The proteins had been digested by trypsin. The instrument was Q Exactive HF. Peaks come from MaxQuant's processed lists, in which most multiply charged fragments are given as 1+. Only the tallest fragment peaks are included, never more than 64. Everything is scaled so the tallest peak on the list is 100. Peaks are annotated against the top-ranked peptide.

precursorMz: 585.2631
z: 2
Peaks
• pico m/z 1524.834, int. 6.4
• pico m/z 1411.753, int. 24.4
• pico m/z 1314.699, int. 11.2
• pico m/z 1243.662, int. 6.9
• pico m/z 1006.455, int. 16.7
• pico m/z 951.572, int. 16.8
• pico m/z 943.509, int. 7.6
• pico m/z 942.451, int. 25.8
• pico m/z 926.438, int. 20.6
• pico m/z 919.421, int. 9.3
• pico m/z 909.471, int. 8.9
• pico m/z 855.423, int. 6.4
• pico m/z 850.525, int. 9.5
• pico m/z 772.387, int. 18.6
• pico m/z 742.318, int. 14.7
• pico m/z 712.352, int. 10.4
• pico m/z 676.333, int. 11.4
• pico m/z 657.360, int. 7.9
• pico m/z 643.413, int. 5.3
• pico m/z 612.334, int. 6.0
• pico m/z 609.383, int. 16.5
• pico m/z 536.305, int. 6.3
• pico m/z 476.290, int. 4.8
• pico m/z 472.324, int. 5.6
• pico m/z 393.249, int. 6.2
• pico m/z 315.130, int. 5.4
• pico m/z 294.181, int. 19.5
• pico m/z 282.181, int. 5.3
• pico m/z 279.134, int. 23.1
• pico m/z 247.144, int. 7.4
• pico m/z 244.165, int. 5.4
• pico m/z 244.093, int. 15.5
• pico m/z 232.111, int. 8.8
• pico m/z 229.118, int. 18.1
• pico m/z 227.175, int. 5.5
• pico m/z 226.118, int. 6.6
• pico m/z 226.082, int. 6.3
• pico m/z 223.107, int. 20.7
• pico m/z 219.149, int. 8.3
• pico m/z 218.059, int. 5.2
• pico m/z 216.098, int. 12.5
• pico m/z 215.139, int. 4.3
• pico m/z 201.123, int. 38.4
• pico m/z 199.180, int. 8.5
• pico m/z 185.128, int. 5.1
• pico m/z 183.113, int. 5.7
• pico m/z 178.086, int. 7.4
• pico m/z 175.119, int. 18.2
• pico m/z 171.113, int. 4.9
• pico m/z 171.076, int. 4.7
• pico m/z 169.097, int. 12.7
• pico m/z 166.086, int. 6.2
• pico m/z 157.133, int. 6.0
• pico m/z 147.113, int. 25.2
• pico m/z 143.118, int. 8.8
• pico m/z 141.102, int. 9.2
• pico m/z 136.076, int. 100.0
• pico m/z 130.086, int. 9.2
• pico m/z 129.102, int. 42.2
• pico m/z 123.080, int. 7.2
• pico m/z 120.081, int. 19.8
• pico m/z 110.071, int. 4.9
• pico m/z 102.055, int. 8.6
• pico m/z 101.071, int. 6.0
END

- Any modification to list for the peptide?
  Yes. Reportable: oxidation on M3.

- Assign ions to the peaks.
  147.11: y1 +K; 294.18: y2 +F; 393.25: y3 +V; 657.36: y5 +TY; 772.39: y6 +D; 919.42: y7 +M[+15.9949]; 1006.46: y8 +S; 129.10: y1-H2O; 130.09: y1-NH3; 855.42: y7-CH4SO; 942.45: y8-CH4SO; 223.11: a2; 120.08: imm F; 136.08: imm Y

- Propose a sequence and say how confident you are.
  YSM[+15.9949]DTYVFK
Probability: 99%

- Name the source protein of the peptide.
  Ubiquitin-conjugating enzyme E2 variant 3 (UEVLD, Q8IX04), residues 37 to 45.

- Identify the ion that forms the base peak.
  Peak at m/z 136.076, assigned imm Y: the immonium ion of tyrosine.